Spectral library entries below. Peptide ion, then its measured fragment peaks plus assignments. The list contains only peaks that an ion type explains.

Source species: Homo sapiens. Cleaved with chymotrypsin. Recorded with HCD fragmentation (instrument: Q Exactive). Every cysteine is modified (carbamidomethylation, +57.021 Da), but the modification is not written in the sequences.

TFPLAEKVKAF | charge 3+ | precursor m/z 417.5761
120.081 302 Imm-F
166.086 87 y1
183.149 380 internal PL-CO
200.139 15 internal KA
211.144 152 internal PL
221.128 999 a2
228.170 26 internal KV
237.123 62 y2
249.123 82 b2
282.181 41 internal PLA
334.871 34 y9(3+)
365.218 68 y3
396.734 27 y7(2+)
411.221 29 internal PLAE
428.252 75 internal AEKV
453.276 61 y8(2+)
464.288 36 y4
501.802 356 y9(2+)
539.320 30 internal PLAEK
575.336 15 y10(2+)
592.384 40 y5
638.388 35 internal PLAEKV
721.417 46 y6
792.460 220 y7
905.544 88 y8
Estimated probability: 0.99

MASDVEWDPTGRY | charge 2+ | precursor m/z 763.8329
136.075 17 Imm-Y
159.091 22 Imm-W
175.090 227 a2
187.108 18 internal DV-CO
203.066 25 internal SD
203.084 214 b2
215.102 19 internal DV
229.118 39 internal VE
256.092 24 internal ASD-H2O
274.103 57 internal ASD
290.116 55 b3
302.134 65 internal SDV
344.142 22 internal DVE
373.171 64 internal ASDV
387.133 61 b4-H2O
395.204 47 y3
405.143 194 b4
412.232 31 internal PTGR
431.179 48 internal SDVE
476.217 82 a5
486.201 31 b5-H2O
496.248 23 y4
504.213 59 b5
576.279 32 y5-NH3
593.304 999 y5
615.241 23 b6-H2O
633.255 45 b6
708.330 249 y6
819.328 16 b7
894.409 402 y7
1005.441 44 y8-H2O
1023.452 454 y8
1122.521 143 y9
1237.549 88 y10
1324.581 204 y11
1395.616 59 y12
Estimated probability: 0.99